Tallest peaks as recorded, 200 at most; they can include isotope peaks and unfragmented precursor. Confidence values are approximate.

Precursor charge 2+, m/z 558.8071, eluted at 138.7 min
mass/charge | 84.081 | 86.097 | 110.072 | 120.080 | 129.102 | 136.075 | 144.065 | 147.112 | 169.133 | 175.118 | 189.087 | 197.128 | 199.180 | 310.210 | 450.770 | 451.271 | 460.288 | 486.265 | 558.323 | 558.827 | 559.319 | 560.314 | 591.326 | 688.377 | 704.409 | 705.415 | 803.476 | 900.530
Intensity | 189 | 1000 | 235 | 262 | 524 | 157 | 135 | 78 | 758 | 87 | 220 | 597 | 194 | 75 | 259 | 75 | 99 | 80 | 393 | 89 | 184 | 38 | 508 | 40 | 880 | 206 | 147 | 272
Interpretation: DTPVIMLTAR, probability 0.99
PTMs: none
Elemental formula: C48H85N13O15S
Theoretical neutral mass: 1115.6009 Da
Error: -1.1 ppm
Share of listed intensity explained: 67%
Neutral mass: 1115.600 Da
Peak assignments: 86.097 (imm(L/I)); 169.133 (internal PV-CO); 175.118 (y1); 189.087 (a2); 197.128 (internal PV); 310.210 (internal PVI); 450.770 (y8++); 451.271 (y8++ M+1); 460.288 (y4); 591.326 (y5); 704.409 (y6); 705.415 (y6 M+1); 803.476 (y7); 900.530 (y8)

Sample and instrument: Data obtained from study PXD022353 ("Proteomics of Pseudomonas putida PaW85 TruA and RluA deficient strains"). Sampled organism(s): Pseudomonas putida KT2440. The sample: strain: PaW85 (KT2440 isogenic); material: whole cells; genotype: rluA deletion; medium: M9 glucose + casamino acids; time: mid-log phase. Protease: trypsin. Instrument used: LTQ Orbitrap XL.